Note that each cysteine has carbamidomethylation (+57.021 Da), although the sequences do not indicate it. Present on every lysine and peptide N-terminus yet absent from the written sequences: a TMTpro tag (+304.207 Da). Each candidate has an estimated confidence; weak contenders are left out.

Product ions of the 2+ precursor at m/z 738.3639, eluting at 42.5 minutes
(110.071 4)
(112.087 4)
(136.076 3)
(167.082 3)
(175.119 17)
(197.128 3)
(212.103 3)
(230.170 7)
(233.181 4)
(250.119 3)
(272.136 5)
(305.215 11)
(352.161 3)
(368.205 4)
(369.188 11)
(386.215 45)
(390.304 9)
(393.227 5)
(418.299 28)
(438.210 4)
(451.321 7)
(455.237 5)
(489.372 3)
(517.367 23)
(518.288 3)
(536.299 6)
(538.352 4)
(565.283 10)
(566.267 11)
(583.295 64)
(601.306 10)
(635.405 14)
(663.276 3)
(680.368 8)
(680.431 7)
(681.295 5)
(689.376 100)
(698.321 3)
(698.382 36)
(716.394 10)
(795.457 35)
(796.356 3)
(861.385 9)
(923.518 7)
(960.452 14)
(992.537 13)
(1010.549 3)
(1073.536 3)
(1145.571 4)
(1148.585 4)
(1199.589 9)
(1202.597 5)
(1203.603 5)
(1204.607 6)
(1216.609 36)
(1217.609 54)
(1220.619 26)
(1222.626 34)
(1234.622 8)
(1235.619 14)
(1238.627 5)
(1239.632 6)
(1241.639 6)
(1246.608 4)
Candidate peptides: {"LVYDQS(+79.97)PNR": 0.99}
Mods: phosphorylation on S6 | Elemental formula: C55[13C]7H100N15[15N]2O22P | Calculated mass: 1474.7142 Da | Mass error: -0.6 ppm | Matched intensity: 51% | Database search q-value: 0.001 | Protein: Nuclear distribution protein nudE homolog 1 (NDE1, Q9NXR1) | Location: 277-285 | Protein's organism: Homo sapiens | Residues whose order the peaks leave open: P7-N8
Peak assignments: 112.087 -> imm(R-NH3), 136.076 -> imm(Y), 175.119 -> y1, 212.103 -> PN internal, 272.136 -> y2-NH3, 305.215 -> cleaved tag, 368.205 -> y3-H2O, 369.188 -> y3-NH3, 386.215 -> y3, 390.304 -> a1, 418.299 -> b1, 455.237 -> y4-H3PO4, 489.372 -> a2, 517.367 -> b2, 583.295 -> y5-H3PO4, 680.431 -> b3, 689.376 -> parent-H3PO4++, 698.321 -> y6-H3PO4, 795.457 -> b4, 861.385 -> y7-H3PO4, 923.518 -> b5, 960.452 -> y8-H3PO4, 992.537 -> b6-H3PO4

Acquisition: The sample analysed here came from Homo sapiens. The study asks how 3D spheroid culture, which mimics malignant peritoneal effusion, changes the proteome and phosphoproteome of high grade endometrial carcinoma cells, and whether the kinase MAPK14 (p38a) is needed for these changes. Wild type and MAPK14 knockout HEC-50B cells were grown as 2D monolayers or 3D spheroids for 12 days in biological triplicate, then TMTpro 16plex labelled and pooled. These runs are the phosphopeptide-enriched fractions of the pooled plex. Conditions of this sample: strain: HEC-50B; material: cells; time: 12 days culture; extract: phosphopeptides (Fe-NTA enrichment); mixed conditions: wild type and MAPK14 knockout, 2D monolayer and 3D spheroid; fraction: 2. The protein sample was treated with trypsin for digestion. Measured on Orbitrap Exploris 480 (HCD).